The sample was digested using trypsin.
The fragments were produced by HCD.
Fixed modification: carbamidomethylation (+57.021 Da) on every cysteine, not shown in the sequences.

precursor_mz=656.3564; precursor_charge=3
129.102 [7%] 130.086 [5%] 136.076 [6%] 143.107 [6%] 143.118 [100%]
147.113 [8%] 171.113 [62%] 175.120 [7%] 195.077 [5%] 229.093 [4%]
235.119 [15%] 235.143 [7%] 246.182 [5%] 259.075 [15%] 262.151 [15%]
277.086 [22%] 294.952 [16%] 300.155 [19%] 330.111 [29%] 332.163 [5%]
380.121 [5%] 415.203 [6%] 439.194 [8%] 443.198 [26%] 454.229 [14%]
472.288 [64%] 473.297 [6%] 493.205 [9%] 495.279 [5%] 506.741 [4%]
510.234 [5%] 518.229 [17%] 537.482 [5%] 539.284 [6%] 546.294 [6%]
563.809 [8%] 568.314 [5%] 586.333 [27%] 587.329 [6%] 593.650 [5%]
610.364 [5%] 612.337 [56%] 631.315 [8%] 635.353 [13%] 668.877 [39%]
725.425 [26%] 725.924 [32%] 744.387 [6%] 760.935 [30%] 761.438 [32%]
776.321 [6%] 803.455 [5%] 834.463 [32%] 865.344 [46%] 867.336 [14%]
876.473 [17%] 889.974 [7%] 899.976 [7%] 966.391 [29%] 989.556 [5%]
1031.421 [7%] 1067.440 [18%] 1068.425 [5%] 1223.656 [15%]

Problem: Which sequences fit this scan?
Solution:
* GLEM(+15.99)ALLPHLHEHNLVK, probability 99%

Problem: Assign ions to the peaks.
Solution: y1 (147.113) | y2 (246.182) | y5 (610.364) | y7 (876.473) | y8 (989.556) | y8++ (495.279) | y9++ (563.809) | y10 (1223.656) | y10++ (612.337) | y11++ (668.877) | y12++ (725.425) | y13++ (760.935) | y14++ (834.463) | b2 (171.113) | b3 (300.155) | b5 (518.229) | b6 (631.315) | b7 (744.387) | b10++ (546.294) | y1-H2O (129.102) | y1-NH3 (130.086) | y15-H2O++ (889.974) | b5-CH4SO (454.229) | a2 (143.118) | int. PH (235.119) | int. EM(+15.99)-H2O (259.075) | int. EM(+15.99) (277.086) | int. M(+15.99)AL (332.163) | y12++ iso1 (725.924) | y13++ iso1 (761.438)

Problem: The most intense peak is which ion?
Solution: m/z 143.118 is due to a2, that is, the first 2 residues (GL), charge 1+, minus CO.

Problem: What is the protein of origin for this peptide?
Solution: Conserved oligomeric Golgi complex subunit 7 (COG7, P83436), residues 327 to 343.